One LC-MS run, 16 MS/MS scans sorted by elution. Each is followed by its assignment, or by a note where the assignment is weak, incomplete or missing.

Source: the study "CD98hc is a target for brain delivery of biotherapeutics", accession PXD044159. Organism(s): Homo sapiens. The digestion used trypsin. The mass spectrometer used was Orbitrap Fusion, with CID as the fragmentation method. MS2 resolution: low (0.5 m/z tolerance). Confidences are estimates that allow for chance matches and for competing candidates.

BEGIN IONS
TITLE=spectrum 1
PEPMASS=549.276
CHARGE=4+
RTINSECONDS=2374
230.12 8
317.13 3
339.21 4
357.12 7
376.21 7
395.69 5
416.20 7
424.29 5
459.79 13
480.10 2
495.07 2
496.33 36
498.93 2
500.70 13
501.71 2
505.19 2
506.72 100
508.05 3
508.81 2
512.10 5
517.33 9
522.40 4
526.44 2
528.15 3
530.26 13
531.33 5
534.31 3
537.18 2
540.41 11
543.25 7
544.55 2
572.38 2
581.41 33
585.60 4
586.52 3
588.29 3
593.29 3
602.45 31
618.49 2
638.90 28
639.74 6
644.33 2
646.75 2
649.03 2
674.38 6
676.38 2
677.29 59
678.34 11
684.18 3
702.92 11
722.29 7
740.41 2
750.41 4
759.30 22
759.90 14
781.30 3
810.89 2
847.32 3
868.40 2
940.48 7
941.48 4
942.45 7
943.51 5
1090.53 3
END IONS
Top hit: [+229.1629]-GVSGFP[+15.9949]GADGIP[+15.9949]GHP[+15.9949]GQGGPR - 40% or something unlisted - 60%
Measured neutral mass: 2193.075 Da
Explained peaks:
mz,ion
496.33,y10²⁺
581.41,y12²⁺
638.90,y13²⁺
674.38,y14²⁺
702.92,y15²⁺
759.30,y16²⁺
506.72,y16³⁺
530.26,b4
677.29,b5
847.32,b7
459.79,b8²⁺
517.33,b9²⁺
1090.53,b10
602.45,b11²⁺
500.70,y16-H2O³⁺
531.33,b4+i
678.34,b5+i

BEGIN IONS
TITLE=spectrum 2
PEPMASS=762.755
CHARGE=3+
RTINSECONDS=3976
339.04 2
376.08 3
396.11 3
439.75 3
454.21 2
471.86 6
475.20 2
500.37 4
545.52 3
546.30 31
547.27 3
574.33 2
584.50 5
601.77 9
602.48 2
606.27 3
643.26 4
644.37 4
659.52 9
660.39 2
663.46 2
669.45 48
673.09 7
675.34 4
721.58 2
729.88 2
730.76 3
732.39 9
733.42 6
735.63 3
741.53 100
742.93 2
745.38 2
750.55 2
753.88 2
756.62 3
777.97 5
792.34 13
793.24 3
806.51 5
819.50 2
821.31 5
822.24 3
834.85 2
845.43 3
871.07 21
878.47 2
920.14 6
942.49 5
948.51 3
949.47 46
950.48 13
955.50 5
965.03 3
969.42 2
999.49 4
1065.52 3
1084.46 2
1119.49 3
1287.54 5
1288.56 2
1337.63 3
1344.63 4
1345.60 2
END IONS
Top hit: [+229.1629]-VGPP[+15.9949]GPAGAP[+15.9949]GPAGPLGEP[+15.9949]GK[+229.1629] - 65% or something unlisted - 35%
Measured neutral mass: 2285.243 Da
Explained peaks:
mz,ion
546.30,y3
675.34,y4
732.39,y5
845.43,y6
942.49,y7
471.86,y7²⁺
999.49,y8
500.37,y8²⁺
584.50,y10²⁺
1337.63,y12
669.45,y12²⁺
821.31,b7
878.47,b8
949.47,b9
1119.49,b11
1287.54,b13
1344.63,b14
777.97,b16²⁺
806.51,b17²⁺
871.07,b18²⁺
547.27,y3+i
950.48,b9+i
1288.56,b13+i
1345.60,b14+i

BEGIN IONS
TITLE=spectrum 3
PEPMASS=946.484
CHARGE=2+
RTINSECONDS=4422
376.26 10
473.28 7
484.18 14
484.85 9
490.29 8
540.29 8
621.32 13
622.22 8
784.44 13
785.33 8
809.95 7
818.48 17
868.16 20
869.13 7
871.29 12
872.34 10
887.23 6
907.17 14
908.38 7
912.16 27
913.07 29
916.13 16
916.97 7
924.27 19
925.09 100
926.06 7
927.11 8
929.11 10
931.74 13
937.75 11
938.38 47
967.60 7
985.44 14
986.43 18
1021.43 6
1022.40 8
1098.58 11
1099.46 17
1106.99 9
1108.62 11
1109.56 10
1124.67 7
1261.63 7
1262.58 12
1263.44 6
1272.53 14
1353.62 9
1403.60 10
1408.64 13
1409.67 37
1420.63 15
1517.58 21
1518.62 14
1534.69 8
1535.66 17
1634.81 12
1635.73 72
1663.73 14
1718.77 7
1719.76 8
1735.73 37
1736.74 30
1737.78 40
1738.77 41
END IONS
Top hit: TRPEFYLNSYMNK[+229.1629] - 90%
Modified residues: a TMT 6/10/11-plex tag on K13
Measured neutral mass: 1890.953 Da
Explained peaks:
mz,ion
376.26,y1
490.29,y2
621.32,y3
784.44,y4
871.29,y5
985.44,y6
1098.58,y7
1261.63,y8
1408.64,y9
1634.81,y11
484.18,b4
907.17,b7
1021.43,b8
1108.62,b9
473.28,y2-NH3
967.60,y6-H2O
937.75,prec-H2O²⁺
938.38,prec-NH3²⁺
785.33,y4+i

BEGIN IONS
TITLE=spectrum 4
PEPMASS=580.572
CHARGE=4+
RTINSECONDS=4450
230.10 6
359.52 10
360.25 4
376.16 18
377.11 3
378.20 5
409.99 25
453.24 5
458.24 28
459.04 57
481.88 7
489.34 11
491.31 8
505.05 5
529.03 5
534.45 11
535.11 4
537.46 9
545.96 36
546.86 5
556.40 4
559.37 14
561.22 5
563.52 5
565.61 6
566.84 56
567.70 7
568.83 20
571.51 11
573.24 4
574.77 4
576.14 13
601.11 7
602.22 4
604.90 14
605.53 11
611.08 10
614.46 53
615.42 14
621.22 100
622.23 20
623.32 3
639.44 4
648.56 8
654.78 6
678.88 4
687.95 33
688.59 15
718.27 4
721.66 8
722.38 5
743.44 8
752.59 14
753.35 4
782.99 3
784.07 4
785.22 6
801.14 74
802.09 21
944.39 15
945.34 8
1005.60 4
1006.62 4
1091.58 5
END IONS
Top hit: [+229.1629]-IDYPPEFHQRPGYLK[+229.1629] with an M+1 precursor - 90%
Modified residues: a TMT 6/10/11-plex tag on the N-terminus and a TMT 6/10/11-plex tag on K15
Measured neutral mass: 2318.259 Da (M+1 peak)
Explained peaks:
mz,ion
376.16,y1
489.34,y2
545.96,y7²⁺
614.46,y8²⁺
409.99,y8³⁺
687.95,y9²⁺
459.04,y9³⁺
752.59,y10²⁺
801.14,y11²⁺
534.45,y11³⁺
566.84,y12³⁺
458.24,b2
621.22,b3
718.27,b4
944.39,b6
1091.58,b7
377.11,y1+i
622.23,b3+i
945.34,b6+i

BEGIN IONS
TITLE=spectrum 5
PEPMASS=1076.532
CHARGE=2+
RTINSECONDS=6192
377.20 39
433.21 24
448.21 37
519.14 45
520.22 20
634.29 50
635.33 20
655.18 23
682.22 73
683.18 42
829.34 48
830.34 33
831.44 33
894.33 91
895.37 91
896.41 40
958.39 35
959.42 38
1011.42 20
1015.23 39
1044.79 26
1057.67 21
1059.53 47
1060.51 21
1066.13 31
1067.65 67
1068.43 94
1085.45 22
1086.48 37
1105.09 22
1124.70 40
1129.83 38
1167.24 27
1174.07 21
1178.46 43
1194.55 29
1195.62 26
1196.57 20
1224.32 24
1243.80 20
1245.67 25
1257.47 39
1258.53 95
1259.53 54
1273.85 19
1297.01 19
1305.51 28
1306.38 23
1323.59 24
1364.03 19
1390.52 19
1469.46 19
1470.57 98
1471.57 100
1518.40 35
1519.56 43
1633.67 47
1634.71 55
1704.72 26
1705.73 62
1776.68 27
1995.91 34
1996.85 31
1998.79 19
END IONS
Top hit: [+229.1629]-FAAYFQ[+0.9840]QGDMESNGK[+229.1629] - 40% or [+229.1629]-FAAYFQQGDMESN[+0.9840]GK[+229.1629] - 35% or [+229.1629]-FAAYFQQ[+0.9840]GDMESNGK[+229.1629] - 5% or something unlisted - 20%
The peaks do not settle the modification site.
Measured neutral mass: 2151.049 Da
Explained peaks, taking the likeliest candidate:
mz,ion
433.21,y2
634.29,y4
894.33,y6
1194.55,y9
1323.59,y10
1470.57,y11
1633.67,y12
1704.72,y13
377.20,b1
448.21,b2
519.14,b3
682.22,b4
829.34,b5
958.39,b6
1086.48,b7
1258.53,b9
1776.68,b14
1305.51,y10-H2O
1067.65,prec-H2O²⁺
520.22,b3+i
635.33,y4+i
683.18,b4+i
1195.62,y9+i
1259.53,b9+i
1306.38,y10-H2O+i
1471.57,y11+i
1634.71,y12+i

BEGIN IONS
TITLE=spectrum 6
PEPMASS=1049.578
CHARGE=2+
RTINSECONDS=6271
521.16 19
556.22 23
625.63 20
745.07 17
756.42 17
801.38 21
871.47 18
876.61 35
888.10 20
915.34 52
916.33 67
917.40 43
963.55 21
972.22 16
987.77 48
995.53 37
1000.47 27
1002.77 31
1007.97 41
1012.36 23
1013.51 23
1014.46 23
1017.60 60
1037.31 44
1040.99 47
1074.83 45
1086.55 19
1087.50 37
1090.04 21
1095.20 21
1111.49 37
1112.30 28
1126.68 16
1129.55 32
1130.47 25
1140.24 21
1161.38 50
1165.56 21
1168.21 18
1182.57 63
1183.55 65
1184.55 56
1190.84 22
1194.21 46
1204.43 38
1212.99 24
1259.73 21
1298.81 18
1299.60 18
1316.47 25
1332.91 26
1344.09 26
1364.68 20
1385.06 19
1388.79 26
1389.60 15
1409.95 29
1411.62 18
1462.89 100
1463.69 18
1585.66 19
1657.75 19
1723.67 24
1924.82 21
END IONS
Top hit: [+229.1629]-LVN[+0.9840]MLDAVQENQHK[+229.1629] - 30% or [+229.1629]-LVNMLDAVQENQ[+0.9840]HK[+229.1629] - 10% or something unlisted - 60%
The peaks do not settle the modification site.
Measured neutral mass: 2097.141 Da
Explained peaks, taking the likeliest candidate:
mz,ion
1012.36,y6
1111.49,y7
556.22,y7²⁺
1182.57,y8
801.38,b5
916.33,b6
1086.55,b8
1585.66,b12
1165.56,y8-NH3
917.40,b6+i
1112.30,y7+i

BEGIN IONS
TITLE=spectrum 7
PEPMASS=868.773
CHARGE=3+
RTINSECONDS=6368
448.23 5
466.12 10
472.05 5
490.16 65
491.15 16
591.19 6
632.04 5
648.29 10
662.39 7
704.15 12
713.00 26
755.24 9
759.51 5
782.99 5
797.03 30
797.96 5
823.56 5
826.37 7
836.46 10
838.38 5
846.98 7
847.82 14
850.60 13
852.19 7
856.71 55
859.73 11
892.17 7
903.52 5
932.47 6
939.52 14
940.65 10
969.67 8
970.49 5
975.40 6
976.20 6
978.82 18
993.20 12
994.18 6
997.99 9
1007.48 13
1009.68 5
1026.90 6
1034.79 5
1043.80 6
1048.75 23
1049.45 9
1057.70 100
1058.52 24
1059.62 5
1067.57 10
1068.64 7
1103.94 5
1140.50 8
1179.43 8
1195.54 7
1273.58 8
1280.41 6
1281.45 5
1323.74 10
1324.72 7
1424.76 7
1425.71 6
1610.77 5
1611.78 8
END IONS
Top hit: [+229.1629]-LLQNQIQQQTWTDEGTPSMR with an M+1 precursor - 90%
Modified residues: a TMT 6/10/11-plex tag on the N-terminus
Measured neutral mass: 2603.297 Da (M+1 peak)
Explained peaks:
mz,ion
490.16,y4
591.19,y5
648.29,y6
1179.43,y10
1280.41,y11
826.37,b5
939.52,b6
1067.57,b7
1195.54,b8
1323.74,b9
1424.76,b10
713.00,b10²⁺
1610.77,b11
856.71,b12²⁺
978.82,b14²⁺
1007.48,b15²⁺
1057.70,b16²⁺
975.40,y9-H2O
797.03,b11-H2O²⁺
969.67,b14-H2O²⁺
997.99,b15-H2O²⁺
1048.75,b16-H2O²⁺
1140.50,b18-H2O²⁺
491.15,y4+i
940.65,b6+i
1068.64,b7+i
1281.45,y11+i
1324.72,b9+i
1425.71,b10+i

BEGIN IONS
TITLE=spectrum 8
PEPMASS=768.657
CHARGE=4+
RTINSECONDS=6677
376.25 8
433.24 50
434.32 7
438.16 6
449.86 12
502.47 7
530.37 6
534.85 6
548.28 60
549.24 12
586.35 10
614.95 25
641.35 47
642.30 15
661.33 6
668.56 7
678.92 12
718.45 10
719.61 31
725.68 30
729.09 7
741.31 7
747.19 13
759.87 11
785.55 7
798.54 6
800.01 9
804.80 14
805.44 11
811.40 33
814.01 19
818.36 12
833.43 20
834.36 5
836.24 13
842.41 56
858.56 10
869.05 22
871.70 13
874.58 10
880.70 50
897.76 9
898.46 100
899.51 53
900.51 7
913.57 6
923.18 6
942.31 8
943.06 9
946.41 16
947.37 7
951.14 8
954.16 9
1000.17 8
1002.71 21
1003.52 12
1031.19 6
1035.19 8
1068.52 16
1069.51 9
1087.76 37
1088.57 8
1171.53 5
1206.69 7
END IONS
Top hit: [+229.1629]-GPSGLP[+15.9949]GSP[+15.9949]GPP[+15.9949]GPP[+15.9949]GIQGPAGLDGLDGK[+229.1629] - 65% or something unlisted - 35%
Measured neutral mass: 3070.599 Da
Explained peaks:
mz,ion
376.25,y1
433.24,y2
548.28,y3
661.33,y4
718.45,y5
833.43,y6
946.41,y7
1003.52,y8
502.47,y8²⁺
1171.53,y10
586.35,y10²⁺
614.95,y11²⁺
678.92,y12²⁺
869.05,y16²⁺
897.76,y17²⁺
954.16,y18²⁺
1002.71,y19²⁺
1031.19,y20²⁺
1087.76,y21²⁺
641.35,b5
811.40,b7
898.46,b8
449.86,b8²⁺
1068.52,b10
858.56,b17²⁺
951.14,b19²⁺
1035.19,b21²⁺
530.37,y3-H2O
913.57,b18-H2O²⁺
434.32,y2+i
549.24,y3+i
642.30,b5+i
834.36,y6+i
899.51,b8+i
947.37,y7+i
1069.51,b10+i

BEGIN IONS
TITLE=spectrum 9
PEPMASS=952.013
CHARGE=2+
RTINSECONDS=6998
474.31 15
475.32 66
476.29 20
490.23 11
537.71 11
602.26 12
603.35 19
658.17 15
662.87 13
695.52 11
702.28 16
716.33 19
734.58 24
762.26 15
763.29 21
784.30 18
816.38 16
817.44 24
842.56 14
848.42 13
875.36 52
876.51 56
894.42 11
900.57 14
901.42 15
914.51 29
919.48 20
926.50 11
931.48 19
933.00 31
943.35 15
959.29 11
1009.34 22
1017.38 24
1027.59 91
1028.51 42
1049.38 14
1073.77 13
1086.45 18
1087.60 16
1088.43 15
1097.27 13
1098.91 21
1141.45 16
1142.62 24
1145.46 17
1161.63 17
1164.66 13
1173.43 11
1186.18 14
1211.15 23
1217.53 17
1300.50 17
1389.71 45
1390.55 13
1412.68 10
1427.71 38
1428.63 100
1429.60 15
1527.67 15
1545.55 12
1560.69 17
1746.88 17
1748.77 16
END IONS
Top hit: [+229.1629]-LMQC[+57.0215]LPN[+0.9840]PEDVK[+229.1629] - 65% or [+229.1629]-LMQ[+0.9840]C[+57.0215]LPNPEDVK[+229.1629] - 10% or something unlisted - 25%
The peaks do not settle the modification site.
Measured neutral mass: 1902.011 Da
Explained peaks, taking the likeliest candidate:
mz,ion
475.32,y2
816.38,y5
931.48,y6
1028.51,y7
1560.69,y11
474.31,b2
602.26,b3
762.26,b4
875.36,b5
1428.63,b10
1527.67,b11
1412.68,y10-NH3
476.29,y2+i

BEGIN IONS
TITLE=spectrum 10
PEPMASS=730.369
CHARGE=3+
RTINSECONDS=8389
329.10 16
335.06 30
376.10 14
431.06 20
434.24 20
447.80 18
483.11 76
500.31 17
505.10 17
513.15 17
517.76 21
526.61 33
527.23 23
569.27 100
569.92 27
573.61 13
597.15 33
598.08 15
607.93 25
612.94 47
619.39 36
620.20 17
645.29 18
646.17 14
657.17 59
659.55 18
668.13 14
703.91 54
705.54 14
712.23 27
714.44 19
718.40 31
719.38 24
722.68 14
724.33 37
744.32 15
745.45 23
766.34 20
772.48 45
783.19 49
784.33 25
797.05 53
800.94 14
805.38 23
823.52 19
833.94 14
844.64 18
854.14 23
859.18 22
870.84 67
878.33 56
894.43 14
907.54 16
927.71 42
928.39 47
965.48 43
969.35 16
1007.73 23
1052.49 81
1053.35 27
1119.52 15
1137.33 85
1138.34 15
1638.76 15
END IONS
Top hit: [+229.1629]-LYIFQASPADAGQ[+0.9840]YVC[+57.0215]R - 95%
Modified residues: a TMT 6/10/11-plex tag on the N-terminus, deamidation on Q13 and carbamidomethylation on C16
Measured neutral mass: 2188.085 Da
Explained peaks:
mz,ion
335.06,y2
434.24,y3
597.15,y4
783.19,y6
854.14,y7
969.35,y8
1137.33,y10
569.27,y10²⁺
612.94,y11²⁺
712.23,y13²⁺
619.39,b3
766.34,b4
894.43,b5
447.80,b5²⁺
965.48,b6
1052.49,b7
668.13,b10²⁺
703.91,b11²⁺
797.05,b13²⁺
878.33,b14²⁺
928.39,b15²⁺
724.33,prec-H2O³⁺
598.08,y4+i
620.20,b3+i
784.33,y6+i
1053.35,b7+i
1138.34,y10+i

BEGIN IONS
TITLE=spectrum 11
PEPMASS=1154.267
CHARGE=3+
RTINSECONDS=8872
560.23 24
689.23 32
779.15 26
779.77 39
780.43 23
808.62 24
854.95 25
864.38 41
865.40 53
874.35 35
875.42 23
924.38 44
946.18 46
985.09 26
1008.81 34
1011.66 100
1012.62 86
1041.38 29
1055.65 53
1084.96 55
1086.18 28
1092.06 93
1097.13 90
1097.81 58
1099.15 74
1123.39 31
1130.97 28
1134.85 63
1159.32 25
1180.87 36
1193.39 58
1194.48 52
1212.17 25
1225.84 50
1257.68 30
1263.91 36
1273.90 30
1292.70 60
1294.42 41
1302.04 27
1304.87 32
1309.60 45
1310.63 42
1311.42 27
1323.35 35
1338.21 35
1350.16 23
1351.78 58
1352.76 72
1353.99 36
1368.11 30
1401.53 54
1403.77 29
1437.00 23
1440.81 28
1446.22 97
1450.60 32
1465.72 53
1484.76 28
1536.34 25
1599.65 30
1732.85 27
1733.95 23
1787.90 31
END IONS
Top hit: [+229.1629]-C[+57.0215]IGEGQFGDVHQ[+0.9840]GIYMSPENPALAVAIK[+229.1629] - 60% or [+229.1629]-C[+57.0215]IGEGQFGDVHQGIYMSPEN[+0.9840]PALAVAIK[+229.1629] - 15% or something unlisted - 25%
The peaks do not settle the modification site.
Measured neutral mass: 3459.779 Da
Explained peaks, taking the likeliest candidate:
mz,ion
1011.66,y8
1351.78,y11
1732.85,y14
1084.96,y18²⁺
1134.85,y19²⁺
1294.42,y22²⁺
1536.34,y27²⁺
689.23,b4
874.35,b6
1193.39,b9
1292.70,b10
779.77,b12²⁺
808.62,b13²⁺
865.40,b14²⁺
1055.65,b17²⁺
1225.84,b20²⁺
1273.90,b21²⁺
1309.60,b22²⁺
1401.53,b24²⁺
560.23,b3 or y3
875.42,b6+i
1194.48,b9+i
1733.95,y14+i

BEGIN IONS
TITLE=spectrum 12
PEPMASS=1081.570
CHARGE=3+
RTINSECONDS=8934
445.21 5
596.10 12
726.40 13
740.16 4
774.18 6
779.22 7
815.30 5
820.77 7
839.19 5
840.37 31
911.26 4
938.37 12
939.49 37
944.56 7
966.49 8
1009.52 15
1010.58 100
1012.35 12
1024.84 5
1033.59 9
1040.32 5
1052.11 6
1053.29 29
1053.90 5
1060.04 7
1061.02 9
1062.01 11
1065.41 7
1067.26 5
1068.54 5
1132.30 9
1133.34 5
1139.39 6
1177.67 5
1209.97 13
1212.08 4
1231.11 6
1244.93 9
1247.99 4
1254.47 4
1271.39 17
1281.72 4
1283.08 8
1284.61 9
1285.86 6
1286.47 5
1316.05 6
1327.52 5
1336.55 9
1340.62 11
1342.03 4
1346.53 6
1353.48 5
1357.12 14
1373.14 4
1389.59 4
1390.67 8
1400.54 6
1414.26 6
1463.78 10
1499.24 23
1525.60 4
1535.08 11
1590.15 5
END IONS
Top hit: [+229.1629]-VQNTSLEAIVQNASSDNQGIQ[+0.9840]LSAVQAAR - 30% or [+229.1629]-VQNTSLEAIVQN[+0.9840]ASSDNQGIQLSAVQAAR - 10% or [+229.1629]-VQNTSLEAIVQ[+0.9840]NASSDNQGIQLSAVQAAR - 10% or [+229.1629]-VQN[+0.9840]TSLEAIVQNASSDNQGIQLSAVQAAR - 10% or something unlisted - 40%
The peaks do not settle the modification site.
Measured neutral mass: 3241.688 Da
Explained peaks, taking the likeliest candidate:
mz,ion
445.21,y4
944.56,y9
1286.47,y25²⁺
1336.55,y26²⁺
1284.61,b10
1271.39,b22²⁺
1463.78,b26²⁺
1499.24,b27²⁺
1535.08,b28²⁺
1390.67,b25-H2O²⁺

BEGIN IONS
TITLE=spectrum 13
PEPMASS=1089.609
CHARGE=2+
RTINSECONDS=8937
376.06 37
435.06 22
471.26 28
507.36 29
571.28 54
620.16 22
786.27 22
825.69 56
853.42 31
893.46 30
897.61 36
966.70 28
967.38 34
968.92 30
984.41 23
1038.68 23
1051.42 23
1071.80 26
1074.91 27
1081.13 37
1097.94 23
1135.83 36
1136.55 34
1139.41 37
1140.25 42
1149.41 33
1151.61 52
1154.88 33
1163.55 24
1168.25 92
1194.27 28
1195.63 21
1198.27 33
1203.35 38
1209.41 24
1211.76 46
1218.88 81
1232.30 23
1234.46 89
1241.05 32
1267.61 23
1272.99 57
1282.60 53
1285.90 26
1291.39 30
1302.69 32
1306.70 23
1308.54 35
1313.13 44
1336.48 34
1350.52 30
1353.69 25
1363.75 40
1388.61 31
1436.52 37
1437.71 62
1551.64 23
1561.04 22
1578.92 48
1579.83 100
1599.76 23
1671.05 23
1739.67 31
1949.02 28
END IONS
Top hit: [+229.1629]-LQQPEAAAGVLEYAMK[+229.1629] with an M+1 precursor - 99%
Modified residues: a TMT 6/10/11-plex tag on the N-terminus and a TMT 6/10/11-plex tag on K16
Measured neutral mass: 2177.203 Da (M+1 peak)
Explained peaks:
mz,ion
376.06,y1
507.36,y2
1139.41,y8
1578.92,y13
471.26,b2
967.38,b7
1194.27,b10
1436.52,b12
1599.76,b13
571.28,a3

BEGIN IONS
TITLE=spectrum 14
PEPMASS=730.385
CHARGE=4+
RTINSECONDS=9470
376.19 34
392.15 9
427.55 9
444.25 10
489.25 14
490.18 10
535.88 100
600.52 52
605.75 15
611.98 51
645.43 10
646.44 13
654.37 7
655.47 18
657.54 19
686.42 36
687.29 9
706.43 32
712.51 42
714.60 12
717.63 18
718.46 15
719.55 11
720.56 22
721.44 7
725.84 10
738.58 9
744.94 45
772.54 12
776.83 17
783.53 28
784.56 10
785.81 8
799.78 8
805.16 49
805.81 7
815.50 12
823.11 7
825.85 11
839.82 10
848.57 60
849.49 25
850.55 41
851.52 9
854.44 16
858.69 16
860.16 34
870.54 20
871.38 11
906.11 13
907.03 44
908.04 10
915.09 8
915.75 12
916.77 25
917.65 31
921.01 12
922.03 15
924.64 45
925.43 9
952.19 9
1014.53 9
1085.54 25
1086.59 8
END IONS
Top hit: [+229.1629]-LTPLEAC[+57.0215]AHSFFDELRDPNVK[+229.1629] with an M+1 precursor - 90%
Modified residues: a TMT 6/10/11-plex tag on the N-terminus, carbamidomethylation on C7 and a TMT 6/10/11-plex tag on K21
Measured neutral mass: 2917.511 Da (M+1 peak)
Explained peaks:
mz,ion
376.19,y1
686.42,y4
535.88,y7²⁺
600.52,y8²⁺
805.16,y11²⁺
848.57,y12²⁺
712.51,y16³⁺
444.25,b2
654.37,b4
783.53,b5
854.44,b6
1014.53,b7
1085.54,b8
655.47,b10²⁺
860.16,b13²⁺
924.64,b14²⁺
744.94,b17³⁺
646.44,b10-H2O²⁺
611.98,b9²⁺ or y13³⁺
725.84,prec-H2O⁴⁺
687.29,y4+i
784.56,b5+i
1086.59,b8+i

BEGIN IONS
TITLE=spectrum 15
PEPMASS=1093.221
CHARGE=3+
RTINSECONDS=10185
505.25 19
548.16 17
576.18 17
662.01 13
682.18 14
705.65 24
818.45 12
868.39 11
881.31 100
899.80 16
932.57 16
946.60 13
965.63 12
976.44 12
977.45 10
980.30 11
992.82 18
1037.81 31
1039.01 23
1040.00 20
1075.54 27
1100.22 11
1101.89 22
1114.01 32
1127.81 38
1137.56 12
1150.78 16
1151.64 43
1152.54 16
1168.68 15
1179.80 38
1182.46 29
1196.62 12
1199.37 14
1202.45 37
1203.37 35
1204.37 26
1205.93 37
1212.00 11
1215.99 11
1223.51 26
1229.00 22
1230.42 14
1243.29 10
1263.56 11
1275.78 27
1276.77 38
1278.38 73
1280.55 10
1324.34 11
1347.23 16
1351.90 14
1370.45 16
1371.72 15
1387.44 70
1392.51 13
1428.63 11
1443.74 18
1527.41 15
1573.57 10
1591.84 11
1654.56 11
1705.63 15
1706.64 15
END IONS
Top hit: [+229.1629]-SC[+57.0215]FEYTAN[+0.9840]PAGYNPSISIVGTLEAEK[+229.1629] - 80% or [+229.1629]-SC[+57.0215]FEYTANPAGYN[+0.9840]PSISIVGTLEAEK[+229.1629] - 5%
The peaks do not settle the modification site.
Measured neutral mass: 3276.641 Da
Explained peaks, taking the likeliest candidate:
mz,ion
505.25,y2
576.18,y3
818.45,y5
976.44,y7
1075.54,y8
1275.78,y10
1037.81,y18²⁺
1263.56,y22²⁺
1428.63,b11
1705.63,b13
1101.89,b18²⁺
1151.64,b19²⁺
1179.80,b20²⁺
1230.42,b21²⁺
1351.90,b23²⁺
1387.44,b24²⁺
1573.57,b12-H2O
1278.38,b22-H2O²⁺
1371.72,y11-NH3 or b10
1706.64,b13+i

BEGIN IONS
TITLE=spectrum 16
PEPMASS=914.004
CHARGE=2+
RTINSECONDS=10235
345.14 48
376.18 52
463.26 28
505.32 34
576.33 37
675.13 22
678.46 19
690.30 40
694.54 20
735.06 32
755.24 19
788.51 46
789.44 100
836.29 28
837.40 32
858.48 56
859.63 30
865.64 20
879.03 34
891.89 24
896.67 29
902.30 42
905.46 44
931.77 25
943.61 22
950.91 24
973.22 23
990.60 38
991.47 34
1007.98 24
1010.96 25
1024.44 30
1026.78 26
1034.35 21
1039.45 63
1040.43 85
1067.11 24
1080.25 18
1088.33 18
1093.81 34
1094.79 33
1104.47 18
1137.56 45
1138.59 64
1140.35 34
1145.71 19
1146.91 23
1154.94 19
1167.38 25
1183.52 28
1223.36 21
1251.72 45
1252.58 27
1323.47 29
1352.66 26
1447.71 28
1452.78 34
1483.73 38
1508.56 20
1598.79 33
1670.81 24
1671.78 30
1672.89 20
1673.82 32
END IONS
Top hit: [+229.1629]-N[+0.9840]MTLFSDLVAEK[+229.1629] - 95%
Modified residues: a TMT 6/10/11-plex tag on the N-terminus, deamidation on N1 and a TMT 6/10/11-plex tag on K12
Measured neutral mass: 1825.993 Da
Explained peaks:
mz,ion
376.18,y1
505.32,y2
576.33,y3
788.51,y5
990.60,y7
1137.56,y8
345.14,b1
690.30,b4
837.40,b5
1039.45,b7
1251.72,b9
1252.58,b9+i